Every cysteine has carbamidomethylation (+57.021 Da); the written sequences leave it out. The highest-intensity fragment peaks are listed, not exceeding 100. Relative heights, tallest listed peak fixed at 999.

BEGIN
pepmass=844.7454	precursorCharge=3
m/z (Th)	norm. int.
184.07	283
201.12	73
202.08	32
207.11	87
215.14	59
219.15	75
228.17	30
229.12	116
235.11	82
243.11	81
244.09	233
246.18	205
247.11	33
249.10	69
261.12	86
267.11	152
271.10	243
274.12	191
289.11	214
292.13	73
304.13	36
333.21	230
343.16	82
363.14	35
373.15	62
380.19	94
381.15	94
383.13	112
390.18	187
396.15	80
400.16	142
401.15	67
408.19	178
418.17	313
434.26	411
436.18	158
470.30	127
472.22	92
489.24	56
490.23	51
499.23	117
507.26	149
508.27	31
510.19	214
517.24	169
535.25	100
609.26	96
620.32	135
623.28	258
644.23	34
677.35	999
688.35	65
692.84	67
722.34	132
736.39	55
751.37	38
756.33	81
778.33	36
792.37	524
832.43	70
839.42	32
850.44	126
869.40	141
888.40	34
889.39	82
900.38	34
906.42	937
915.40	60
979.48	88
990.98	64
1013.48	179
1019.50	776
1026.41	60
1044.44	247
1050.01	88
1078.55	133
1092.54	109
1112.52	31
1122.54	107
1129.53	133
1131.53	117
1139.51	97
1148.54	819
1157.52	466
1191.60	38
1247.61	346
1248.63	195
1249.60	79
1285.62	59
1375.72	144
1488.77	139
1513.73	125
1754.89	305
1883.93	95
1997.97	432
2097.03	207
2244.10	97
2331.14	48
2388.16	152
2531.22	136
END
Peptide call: GSGSFVNEHEIKVELNDGGETSVK [99%]
Modified residues: none; Mass error: +0.2 ppm; Explained intensity: 78%; Cleavages seen: 20 of 23; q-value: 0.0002; Protein's organism: Verticillium dahliae
Fragment matches: y7 at 677.35, y9 at 906.42, y11 at 1148.54, y10 at 1019.50, y8 at 792.37, b11 at 1157.52, y18 at 1997.97, y4 at 434.26, y12 at 1247.61, b5-H2O at 418.17, y16 at 1754.89, b3-H2O at 184.07, b10 at 1044.44, b4-H2O at 271.10, NE internal at 244.09, y3 at 333.21, b4 at 289.11, NEHE internal at 510.19, y19 at 2097.03, y2 at 246.18, GSF-H2O internal at 274.12, a5 at 408.19, b6-H2O at 517.24, b5 at 436.18, EH internal at 267.11, y22 at 2388.16, a6 at 507.26, y13 at 1375.72, y14 at 1488.77, y6 at 620.32, a11 at 1129.53, EIKV internal at 470.30, b14 at 1513.73, y11-NH3 at 1131.53, VE internal at 229.12, b6 at 535.25, y20 at 2244.10, b11-H2O at 1139.51, y17 at 1883.93, NEH internal at 381.15, HEI internal at 380.19, SF-CO internal at 207.11, a4 at 261.12, y9-NH3 at 889.39, VNE internal at 343.16, SF internal at 235.11, EHE internal at 396.15, GSF internal at 292.13, VE-CO internal at 201.12, EH-H2O internal at 249.10, b13++ at 692.84, y13++ at 688.35, y18-NH3++ at 990.98, b9 at 915.40, b12 at 1285.62, y14-NH3++ at 736.39, FVNE internal at 490.23, y21 at 2331.14, b8 at 778.33, NEH-H2O internal at 363.14, y9-H2O at 888.40, b3 at 202.08, y2-H2O at 228.17

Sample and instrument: The specimen is from Verticillium dahliae JR2. Experimental condition: strain: JR2; material: mycelium; medium: potato dextrose medium; time: 5 days growth; extract: GFP-Trap pull-down eluate. Enzyme: trypsin. The mass spectrometer used for acquisition was Q Exactive HF. Charge deconvolution was applied to those fragments whose charge was readable.